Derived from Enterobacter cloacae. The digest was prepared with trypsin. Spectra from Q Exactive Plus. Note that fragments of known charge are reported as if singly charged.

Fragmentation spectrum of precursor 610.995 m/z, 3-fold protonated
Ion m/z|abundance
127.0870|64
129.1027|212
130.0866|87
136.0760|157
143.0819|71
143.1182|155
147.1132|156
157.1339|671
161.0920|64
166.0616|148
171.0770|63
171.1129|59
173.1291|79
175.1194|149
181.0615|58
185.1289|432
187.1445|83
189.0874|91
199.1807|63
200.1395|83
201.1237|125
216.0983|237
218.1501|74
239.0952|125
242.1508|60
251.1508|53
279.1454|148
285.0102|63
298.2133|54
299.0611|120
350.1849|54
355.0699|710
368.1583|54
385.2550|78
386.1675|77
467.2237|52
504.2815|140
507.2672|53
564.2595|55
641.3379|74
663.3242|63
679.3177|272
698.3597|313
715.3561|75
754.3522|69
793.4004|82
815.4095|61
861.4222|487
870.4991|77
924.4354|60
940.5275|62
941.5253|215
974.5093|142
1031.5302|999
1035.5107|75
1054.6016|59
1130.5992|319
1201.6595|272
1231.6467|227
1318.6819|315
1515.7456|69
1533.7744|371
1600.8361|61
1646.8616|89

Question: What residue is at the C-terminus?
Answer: Lysine, i.e. K.

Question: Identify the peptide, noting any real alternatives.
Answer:
* ALISQSTVGLYGHSQAAK - firm

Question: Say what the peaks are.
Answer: 129.10 y_1-18, 130.09 y_1-17, 136.08 imm Y, 143.08 int(AA), 143.12 int(GL-28), 147.11 y_1, 157.13 a_2, 161.09 int(ST-28), 171.08 int(ST-18), 171.11 int(GL), 185.13 b_2, 189.09 int(ST), 200.14 y_2-18, 201.12 y_2-17, 216.10 int(SQ), 218.15 y_2, 298.21 b_3, 504.28 y_5, 507.27 y_10-18^2+, 641.34 y_6, 698.36 y_7, 715.36 y_14-17^2+, 861.42 y_8, 974.51 y_9, 1031.53 y_10, 1130.60 y_11, 1231.65 y_12, 1318.68 y_13, 1533.77 y_15, 1646.86 y_16